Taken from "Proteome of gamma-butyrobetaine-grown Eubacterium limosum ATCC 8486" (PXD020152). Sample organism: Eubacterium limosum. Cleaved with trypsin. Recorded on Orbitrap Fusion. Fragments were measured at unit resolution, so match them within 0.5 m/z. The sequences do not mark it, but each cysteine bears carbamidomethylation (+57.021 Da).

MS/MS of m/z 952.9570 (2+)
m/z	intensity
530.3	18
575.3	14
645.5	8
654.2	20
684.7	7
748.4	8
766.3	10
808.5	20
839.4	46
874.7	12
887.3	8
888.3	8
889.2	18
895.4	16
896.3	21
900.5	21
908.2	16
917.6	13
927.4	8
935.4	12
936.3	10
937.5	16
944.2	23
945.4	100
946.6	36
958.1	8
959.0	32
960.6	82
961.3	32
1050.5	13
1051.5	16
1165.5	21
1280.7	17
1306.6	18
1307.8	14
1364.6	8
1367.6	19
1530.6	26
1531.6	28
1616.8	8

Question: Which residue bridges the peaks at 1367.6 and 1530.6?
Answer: The gap equals 163.0 and corresponds to tyrosine (Y), which has a residue mass of 163.1.

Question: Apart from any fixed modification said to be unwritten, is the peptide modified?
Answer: No, none.

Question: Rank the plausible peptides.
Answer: {"NLFYSDDLEYDKINR": 0.99}

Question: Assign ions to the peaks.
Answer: 530.3 is y4 | 645.5 is y5 | 684.7 is y11²⁺ | 808.5 is y6 | 839.4 is y13²⁺ | 937.5 is y7 | 944.2 is parent-H2O²⁺ | 1050.5 is y8 | 1165.5 is y9 | 1280.7 is y10 | 1367.6 is y11 | 1530.6 is y12 | 1531.6 is y12 13C | 1616.8 is b13

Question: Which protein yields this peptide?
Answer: Xylulose kinase (xylB_5, A0A6N3B300), residues 310 to 324 (shared; other genes: 1).

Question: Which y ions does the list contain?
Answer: y4, y5, y6, y7, y8, y9, y10, y11, y12 and y13.

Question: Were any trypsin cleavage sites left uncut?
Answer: Total missed: 1 (after K12).